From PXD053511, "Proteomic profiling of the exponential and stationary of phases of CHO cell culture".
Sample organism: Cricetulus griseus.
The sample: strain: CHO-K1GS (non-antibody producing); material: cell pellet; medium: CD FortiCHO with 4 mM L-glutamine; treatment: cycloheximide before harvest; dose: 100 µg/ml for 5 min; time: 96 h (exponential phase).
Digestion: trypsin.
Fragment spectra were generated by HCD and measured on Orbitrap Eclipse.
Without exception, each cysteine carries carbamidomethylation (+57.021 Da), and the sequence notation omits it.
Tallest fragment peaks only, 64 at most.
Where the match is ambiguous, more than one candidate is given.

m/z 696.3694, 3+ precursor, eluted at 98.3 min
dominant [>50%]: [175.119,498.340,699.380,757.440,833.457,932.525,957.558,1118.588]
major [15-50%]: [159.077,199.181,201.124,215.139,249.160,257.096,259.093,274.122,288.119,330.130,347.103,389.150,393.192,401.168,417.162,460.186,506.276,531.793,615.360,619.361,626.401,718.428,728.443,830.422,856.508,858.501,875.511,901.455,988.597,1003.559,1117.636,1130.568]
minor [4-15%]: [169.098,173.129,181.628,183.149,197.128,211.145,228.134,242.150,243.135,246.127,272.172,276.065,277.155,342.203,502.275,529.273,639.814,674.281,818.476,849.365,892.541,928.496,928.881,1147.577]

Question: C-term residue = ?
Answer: R, that is, arginine.

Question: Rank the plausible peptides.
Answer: SAEEITMSPAITVMQPILR
Reliability: high
Lower-ranked matches: -

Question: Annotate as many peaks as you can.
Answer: 159.077 -> b2, 175.119 -> y1, 288.119 -> b3, 330.130 -> int AEE, 417.162 -> b4, 498.340 -> y4, 626.401 -> y5, 757.440 -> y6, 849.365 -> b8, 856.508 -> y7, 957.558 -> y8

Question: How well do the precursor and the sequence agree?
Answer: A theoretical m/z of 696.3674 puts the error at +2.9 ppm.

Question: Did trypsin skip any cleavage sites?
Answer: No missed sites.